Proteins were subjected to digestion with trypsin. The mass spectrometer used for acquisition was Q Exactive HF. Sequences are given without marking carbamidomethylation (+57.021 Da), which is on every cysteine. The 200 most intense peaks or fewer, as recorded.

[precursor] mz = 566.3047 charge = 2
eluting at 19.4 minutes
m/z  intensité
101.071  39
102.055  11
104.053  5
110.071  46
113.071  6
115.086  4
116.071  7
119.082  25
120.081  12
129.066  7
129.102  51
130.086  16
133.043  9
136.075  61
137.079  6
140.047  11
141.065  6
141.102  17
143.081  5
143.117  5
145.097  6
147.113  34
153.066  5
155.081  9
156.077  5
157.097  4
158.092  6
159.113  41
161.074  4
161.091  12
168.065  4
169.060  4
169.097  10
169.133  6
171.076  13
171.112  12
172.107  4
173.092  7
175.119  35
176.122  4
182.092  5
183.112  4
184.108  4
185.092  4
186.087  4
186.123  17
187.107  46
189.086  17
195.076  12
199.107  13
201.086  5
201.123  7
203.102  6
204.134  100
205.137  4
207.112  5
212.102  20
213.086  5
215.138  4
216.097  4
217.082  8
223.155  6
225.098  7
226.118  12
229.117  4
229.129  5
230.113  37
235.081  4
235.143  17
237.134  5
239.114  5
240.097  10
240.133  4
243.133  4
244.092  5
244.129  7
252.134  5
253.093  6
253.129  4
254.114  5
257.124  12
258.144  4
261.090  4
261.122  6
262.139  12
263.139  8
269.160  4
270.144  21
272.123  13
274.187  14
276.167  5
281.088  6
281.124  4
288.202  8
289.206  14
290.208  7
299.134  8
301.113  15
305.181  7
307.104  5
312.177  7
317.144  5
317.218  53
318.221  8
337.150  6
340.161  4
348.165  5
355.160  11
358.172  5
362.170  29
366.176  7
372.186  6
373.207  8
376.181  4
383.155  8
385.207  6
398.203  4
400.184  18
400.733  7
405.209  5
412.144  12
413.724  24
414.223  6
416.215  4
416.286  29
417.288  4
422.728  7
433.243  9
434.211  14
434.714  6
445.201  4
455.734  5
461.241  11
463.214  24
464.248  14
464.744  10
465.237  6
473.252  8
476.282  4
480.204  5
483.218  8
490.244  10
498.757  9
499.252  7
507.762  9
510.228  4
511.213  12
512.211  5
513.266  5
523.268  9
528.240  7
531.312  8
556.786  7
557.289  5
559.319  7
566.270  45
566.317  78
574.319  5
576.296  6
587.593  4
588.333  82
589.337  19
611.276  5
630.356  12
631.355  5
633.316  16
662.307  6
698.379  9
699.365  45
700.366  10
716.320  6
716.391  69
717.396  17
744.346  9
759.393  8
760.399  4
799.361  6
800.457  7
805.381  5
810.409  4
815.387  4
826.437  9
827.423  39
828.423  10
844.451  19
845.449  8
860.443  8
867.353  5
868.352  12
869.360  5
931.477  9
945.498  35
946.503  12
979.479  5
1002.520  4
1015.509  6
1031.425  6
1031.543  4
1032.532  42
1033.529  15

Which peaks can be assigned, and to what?
101.071 Q immonium; 129.102 y1-H2O; 130.086 y1-NH3; 143.117 LG-CO internal; 147.113 y1; 158.092 QG-CO internal; 159.113 a2; 161.091 ST-CO internal; 169.097 b2-H2O; 171.076 ST-H2O internal; 171.112 LG internal; 186.087 QG internal; 186.123 y2-H2O; 187.107 b2; 189.086 ST internal; 204.134 y2; 205.137 y2 M+1; 212.102 TQ-H2O internal; 229.129 QQ-CO internal; 230.113 TQ internal; 257.124 QQ internal; 270.144 b3-H2O; 272.123 GDV internal; 299.134 STQ-H2O internal; 301.113 QGD internal; 317.144 STQ internal; 317.218 y3; 318.221 y3 M+1; 340.161 TQQ-H2O internal; 358.172 TQQ internal; 385.207 GDVL internal; 398.203 b4-H2O; 400.184 QGDV internal; 413.724 y8-H2O^2; 414.223 y8-H2O^2 M+1; 416.215 b4; 416.286 y4; 417.288 y4 M+1; 422.728 y8^2; 445.201 STQQ internal; 464.248 y9-H2O^2; 464.744 y9-NH3^2; 473.252 y9^2; 507.762 y10-H2O^2; 531.312 y5; 588.333 y6; 589.337 y6 M+1; 698.379 y7-H2O; 699.365 y7-NH3; 700.366 y7-NH3 M+1; 716.320 b7; 716.391 y7; 717.396 y7 M+1; 815.387 b8; 826.437 y8-H2O; 827.423 y8-NH3; 828.423 y8-NH3 M+1; 844.451 y8; 845.449 y8 M+1; 945.498 y9; 946.503 y9 M+1; 1015.509 y10-NH3; 1032.532 y10; 1033.529 y10 M+1

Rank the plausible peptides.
{"VSTQQGDVLGK": "99%"}

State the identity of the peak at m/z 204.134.
That peak, m/z 204.134, is y2: the last 2 residues (GK), charge 1+.

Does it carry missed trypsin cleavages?
No missed sites.